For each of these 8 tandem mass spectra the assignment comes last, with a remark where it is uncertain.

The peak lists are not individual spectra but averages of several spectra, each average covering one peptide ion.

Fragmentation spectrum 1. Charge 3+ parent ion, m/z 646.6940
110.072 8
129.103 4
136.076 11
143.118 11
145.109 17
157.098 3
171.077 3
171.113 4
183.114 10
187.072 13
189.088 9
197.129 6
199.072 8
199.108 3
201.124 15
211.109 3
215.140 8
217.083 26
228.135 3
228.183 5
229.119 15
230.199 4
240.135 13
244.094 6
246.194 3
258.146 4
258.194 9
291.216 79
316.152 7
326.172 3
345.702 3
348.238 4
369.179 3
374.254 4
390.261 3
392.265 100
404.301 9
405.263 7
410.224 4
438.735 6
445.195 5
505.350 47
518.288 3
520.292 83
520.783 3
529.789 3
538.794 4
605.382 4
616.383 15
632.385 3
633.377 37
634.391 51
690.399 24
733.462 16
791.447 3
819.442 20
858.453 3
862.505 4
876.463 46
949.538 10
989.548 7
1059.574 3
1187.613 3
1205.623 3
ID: [iTRAQ4plex]-LFDIGEGISEVEITK[iTRAQ4plex]
Confidence: 99%
Bond coverage: 14 of 14
Interpreted peaks: 392.265 y2 | 520.292 b3 | 291.216 y1 | 634.391 y4 | 505.350 y3 | 876.463 b7 | 633.377 b4 | 217.083 SE internal | 690.399 b5 | 819.442 b6 | 145.109 intact tag | 733.462 y5 | 229.119 DI internal | 201.124 IS internal | 616.383 y4-18 | 187.072 GE internal | 240.135 GIS-18 internal | 143.118 IG-28 internal | 949.538 y7 | 183.114 IS-18 internal | 258.194 b1 | 189.088 SE-28 internal | 215.140 IT internal | 199.072 SE-18 internal | 989.548 b8 | 316.152 SEV internal | 405.263 b2 | 244.094 GEG internal | 197.129 IT-18 internal | 445.195 SEVE internal | 862.505 y6 | 374.254 y2-18 | 258.146 GIS internal | 230.199 a1 | 605.382 a4 | 171.113 IG internal | 1187.613 b10-18 | 1205.623 b10 | 791.447 a6 | 858.453 b7-18

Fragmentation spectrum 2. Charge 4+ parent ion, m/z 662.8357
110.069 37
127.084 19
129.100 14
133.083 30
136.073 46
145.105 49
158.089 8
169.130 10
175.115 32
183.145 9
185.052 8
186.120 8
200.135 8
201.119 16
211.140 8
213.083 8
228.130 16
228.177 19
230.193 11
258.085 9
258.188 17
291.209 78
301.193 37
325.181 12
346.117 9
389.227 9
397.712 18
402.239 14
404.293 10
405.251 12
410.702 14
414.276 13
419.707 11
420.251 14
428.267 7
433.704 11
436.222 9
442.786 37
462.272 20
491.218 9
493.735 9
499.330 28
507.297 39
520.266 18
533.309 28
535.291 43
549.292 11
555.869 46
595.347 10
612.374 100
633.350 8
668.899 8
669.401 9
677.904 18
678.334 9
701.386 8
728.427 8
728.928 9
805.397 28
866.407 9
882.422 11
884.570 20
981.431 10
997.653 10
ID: [iTRAQ4plex]-INYFS[Phospho]DDNTEDIIK[iTRAQ4plex]PLNLR
Confidence: 99%
Bond coverage: 10 of 18
Interpreted peaks: 612.374 y5 | 145.105 intact tag | 555.869 y8^2+ | 136.073 imm(Y) | 535.291 b3 | 507.297 a3 | 442.786 y6^2+ | 175.115 y1 | 499.330 y7^2+ | 884.570 y6 | 677.904 y10^2+ | 258.188 b1 | 228.130 LN internal | 402.239 y3 | 325.181 PLN internal | 230.193 a1 | 997.653 y7 | 981.431 b7-98 | 595.347 y5-17 | 728.928 y11^2+ M+1 | 183.145 PL-28 internal | 669.401 y10-18^2+ M+1 | 866.407 b6-98 | 346.117 TED internal | 668.899 y10-18^2+ | 200.135 LN-28 internal | 158.089 y1-17 | 728.427 y11^2+ | 211.140 PL internal

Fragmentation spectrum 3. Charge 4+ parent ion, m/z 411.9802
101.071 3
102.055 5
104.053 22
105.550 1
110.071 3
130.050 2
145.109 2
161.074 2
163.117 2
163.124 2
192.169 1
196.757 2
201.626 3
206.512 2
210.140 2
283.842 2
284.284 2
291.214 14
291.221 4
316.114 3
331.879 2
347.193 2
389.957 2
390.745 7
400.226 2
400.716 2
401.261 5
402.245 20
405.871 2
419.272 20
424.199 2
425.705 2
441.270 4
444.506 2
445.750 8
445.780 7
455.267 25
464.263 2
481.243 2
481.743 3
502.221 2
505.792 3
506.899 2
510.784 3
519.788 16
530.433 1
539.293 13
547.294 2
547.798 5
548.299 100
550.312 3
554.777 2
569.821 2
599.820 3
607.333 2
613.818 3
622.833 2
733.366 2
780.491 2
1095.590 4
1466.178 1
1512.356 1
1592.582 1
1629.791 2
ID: [iTRAQ4plex]-K[iTRAQ4plex]VTYEEGMQK[iTRAQ4plex]
Confidence: 99%
Bond coverage: 6 of 9
Interpreted peaks: 548.299 b7^2+ | 455.267 b5^2+ | 104.053 imm(M) | 402.245 y2-17 | 419.272 y2 | 519.788 b6^2+ | 291.214 y1 | 539.293 b7-18^2+ | 390.745 b4^2+ | 401.261 y2-18 | 102.055 imm(E) | 1095.590 b7 | 550.312 y3 | 613.818 b8^2+ | 510.784 b6-18^2+ | 201.626 y2-17^2+ | 316.114 EEG internal | 101.071 imm(Q) | 145.109 intact tag | 210.140 y2^2+ | 607.333 y4 | 780.491 b4

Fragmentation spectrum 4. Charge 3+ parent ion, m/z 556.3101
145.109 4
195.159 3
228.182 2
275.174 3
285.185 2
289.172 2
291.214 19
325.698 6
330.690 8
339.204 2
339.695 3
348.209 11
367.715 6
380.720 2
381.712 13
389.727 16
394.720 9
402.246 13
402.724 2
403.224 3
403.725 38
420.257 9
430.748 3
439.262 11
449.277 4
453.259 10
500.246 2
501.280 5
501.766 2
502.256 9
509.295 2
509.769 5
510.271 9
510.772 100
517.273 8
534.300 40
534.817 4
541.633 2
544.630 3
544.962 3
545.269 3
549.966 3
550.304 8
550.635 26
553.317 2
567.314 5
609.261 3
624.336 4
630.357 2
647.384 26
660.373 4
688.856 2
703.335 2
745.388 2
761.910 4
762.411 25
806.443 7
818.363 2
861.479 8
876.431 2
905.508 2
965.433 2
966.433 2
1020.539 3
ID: [iTRAQ4plex]-K[iTRAQ4plex]C[Carbamidomethyl]TQVDINEK[iTRAQ4plex]
Confidence: 99%
Bond coverage: 8 of 9
Interpreted peaks: 510.772 b6^2+ | 534.300 y3 | 403.725 b4^2+ | 647.384 y4 | 550.635 prec-17^3+ | 762.411 y5 | 291.214 y1 | 402.246 y2-18 | 381.712 y5^2+ | 453.259 b5^2+ | 394.720 b4-18^2+ | 420.257 y2 | 502.256 b6-17^2+ | 517.273 y3-17 | 550.304 prec-18^3+ | 330.690 b3-18^2+ | 861.479 y6 | 806.443 b4 | 567.314 b7^2+ | 624.336 b8^2+ | 145.109 intact tag | 660.373 b3-18 | 1020.539 b6 | 339.695 b3^2+ | 688.856 b9^2+ | 745.388 y5-17 | 289.172 b2^2+ | 501.766 b6-18^2+ | 905.508 b5 | 630.357 y4-17

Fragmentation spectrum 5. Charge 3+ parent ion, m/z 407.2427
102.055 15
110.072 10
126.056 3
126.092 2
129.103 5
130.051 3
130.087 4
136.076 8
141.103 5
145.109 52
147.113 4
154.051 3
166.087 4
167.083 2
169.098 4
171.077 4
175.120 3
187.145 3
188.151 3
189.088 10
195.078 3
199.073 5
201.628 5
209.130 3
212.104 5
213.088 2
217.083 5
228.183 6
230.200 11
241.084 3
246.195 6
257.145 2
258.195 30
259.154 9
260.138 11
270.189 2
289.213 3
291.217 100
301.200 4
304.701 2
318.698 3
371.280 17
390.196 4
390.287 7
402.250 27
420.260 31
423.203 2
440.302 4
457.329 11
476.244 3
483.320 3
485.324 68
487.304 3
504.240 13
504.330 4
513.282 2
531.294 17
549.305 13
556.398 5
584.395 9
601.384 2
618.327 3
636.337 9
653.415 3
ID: [iTRAQ4plex]-LLNVSEEK[iTRAQ4plex]
Confidence: 99%
Bond coverage: 7 of 7
Interpreted peaks: 291.217 y1 | 485.324 b3 | 145.109 intact tag | 420.260 y2 | 258.195 b1 | 402.250 y2-18 | 371.280 b2 | 531.294 y3-18 | 102.055 imm(E) | 549.305 y3 | 230.200 a1 | 457.329 a3 | 189.088 SE-28 internal | 636.337 y4 | 584.395 b4 | 217.083 SE internal | 201.628 y2-18^2+ | 556.398 a4 | 199.073 SE-18 internal | 653.415 b5-18 | 618.327 y4-18

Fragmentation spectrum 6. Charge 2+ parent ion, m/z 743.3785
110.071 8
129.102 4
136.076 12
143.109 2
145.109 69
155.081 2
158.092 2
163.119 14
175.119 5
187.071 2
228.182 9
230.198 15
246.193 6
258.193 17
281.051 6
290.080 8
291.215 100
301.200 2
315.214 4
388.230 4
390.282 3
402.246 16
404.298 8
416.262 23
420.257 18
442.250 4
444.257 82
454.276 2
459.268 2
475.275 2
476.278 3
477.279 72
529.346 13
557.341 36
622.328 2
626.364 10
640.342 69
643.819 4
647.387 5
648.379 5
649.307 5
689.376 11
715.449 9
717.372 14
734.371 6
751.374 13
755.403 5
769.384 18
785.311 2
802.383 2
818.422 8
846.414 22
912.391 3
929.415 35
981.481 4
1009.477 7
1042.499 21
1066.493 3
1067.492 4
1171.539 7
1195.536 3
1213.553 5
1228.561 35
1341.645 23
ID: [iTRAQ4plex]-IGELC[Carbamidomethyl]EYGEK[iTRAQ4plex]
Confidence: 99%
Bond coverage: 9 of 9
Interpreted peaks: 291.215 y1 | 444.257 b3 | 477.279 y3 | 145.109 intact tag | 640.342 y4 | 557.341 b4 | 1228.561 y9 | 929.415 y6 | 416.262 a3 | 846.414 b6 | 1042.499 y7 | 420.257 y2 | 769.384 y5 | 258.193 b1 | 402.246 y2-18 | 230.198 a1 | 717.372 b5 | 529.346 a4 | 751.374 y5-18 | 136.076 imm(Y) | 689.376 a5 | 290.080 C[Carbamidomethyl]E internal | 818.422 a6 | 1171.539 y8 | 1009.477 b7 | 734.371 prec-18^2+ | 315.214 b2 | 981.481 a7 | 1067.492 b8 M+1 | 1066.493 b8 | 1195.536 b9 | 912.391 y6-17 | 187.071 GE internal | 622.328 y4-18 | 459.268 y3-18

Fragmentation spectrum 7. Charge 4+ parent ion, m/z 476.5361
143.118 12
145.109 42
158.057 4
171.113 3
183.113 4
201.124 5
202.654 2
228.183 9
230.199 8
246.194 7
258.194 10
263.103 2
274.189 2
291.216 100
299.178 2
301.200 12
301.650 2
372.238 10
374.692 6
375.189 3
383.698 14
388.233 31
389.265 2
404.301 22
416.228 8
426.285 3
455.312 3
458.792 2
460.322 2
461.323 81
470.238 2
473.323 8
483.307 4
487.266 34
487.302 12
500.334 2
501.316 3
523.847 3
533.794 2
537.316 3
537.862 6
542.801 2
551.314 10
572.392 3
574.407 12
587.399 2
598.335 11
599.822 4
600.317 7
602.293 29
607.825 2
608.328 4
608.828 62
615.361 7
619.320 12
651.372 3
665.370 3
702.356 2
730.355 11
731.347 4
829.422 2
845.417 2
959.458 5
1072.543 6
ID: [iTRAQ4plex]-LNDDQVK[iTRAQ4plex]DILGLK[iTRAQ4plex]
Confidence: 99%
Bond coverage: 12 of 12
Interpreted peaks: 291.216 y1 | 461.323 y3 | 608.828 b8^2+ | 145.109 intact tag | 487.266 b3 | 388.233 K[iTRAQ4plex]D internal | 602.293 b4 | 404.301 y2 | 143.118 LG-28 internal | 487.302 VK[iTRAQ4plex]D internal | 574.407 y4 | 730.355 b5 | 258.194 b1 | 551.314 b7^2+ | 372.238 b2 | 230.199 a1 | 600.317 b8-17^2+ | 615.361 DQVK[iTRAQ4plex] internal | 537.862 y7^2+ | 599.822 b8-18^2+ | 731.347 b5 M+1 | 171.113 LG internal | 665.370 b9^2+ | 501.316 K[iTRAQ4plex]DI internal | 587.399 y8^2+ | 202.654 y2^2+ | 542.801 b7-17^2+ | 274.189 y1-17 | 470.238 b3-17 | 702.356 a5 | 829.422 b6 | 500.334 QVK[iTRAQ4plex] internal

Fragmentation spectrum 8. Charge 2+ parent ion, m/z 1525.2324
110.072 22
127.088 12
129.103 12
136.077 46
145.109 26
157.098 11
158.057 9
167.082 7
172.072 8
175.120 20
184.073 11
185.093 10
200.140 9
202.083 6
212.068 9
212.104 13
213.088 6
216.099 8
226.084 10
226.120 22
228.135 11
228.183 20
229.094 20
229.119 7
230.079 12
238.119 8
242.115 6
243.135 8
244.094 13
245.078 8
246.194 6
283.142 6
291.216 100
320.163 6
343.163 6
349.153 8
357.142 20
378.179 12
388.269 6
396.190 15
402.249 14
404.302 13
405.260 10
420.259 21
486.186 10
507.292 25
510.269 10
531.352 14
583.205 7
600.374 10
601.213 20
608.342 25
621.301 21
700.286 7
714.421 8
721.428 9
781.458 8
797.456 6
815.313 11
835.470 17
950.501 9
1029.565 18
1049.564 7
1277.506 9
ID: [iTRAQ4plex]-K[iTRAQ4plex]NS[Phospho]NTVDSSENVEEVVDNLTSEK[iTRAQ4plex]
Confidence: 75%
Could also be: [iTRAQ4plex]-K[iTRAQ4plex]NSNT[Phospho]VDSSENVEEVVDNLTSEK[iTRAQ4plex] 10%; [iTRAQ4plex]-K[iTRAQ4plex]NSNTVDS[Phospho]SENVEEVVDNLTSEK[iTRAQ4plex] 5%; [iTRAQ4plex]-K[iTRAQ4plex]NSNTVDSS[Phospho]ENVEEVVDNLTSEK[iTRAQ4plex] 5%
Interpreted peaks, taking the likeliest candidate: 291.216 y1 | 145.109 intact tag | 608.342 y4 | 507.292 y3 | 420.259 y2 | 1029.565 b7-98 | 835.470 y6 | 402.249 y2-18 | 531.352 b2 | 600.374 b3-98 | 721.428 y5 | 950.501 y7 | 714.421 b4-98 | 1049.564 y8 | 343.163 ENV internal

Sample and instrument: Sample origin: Plasmodium falciparum. Spectra were acquired by HCD fragmentation.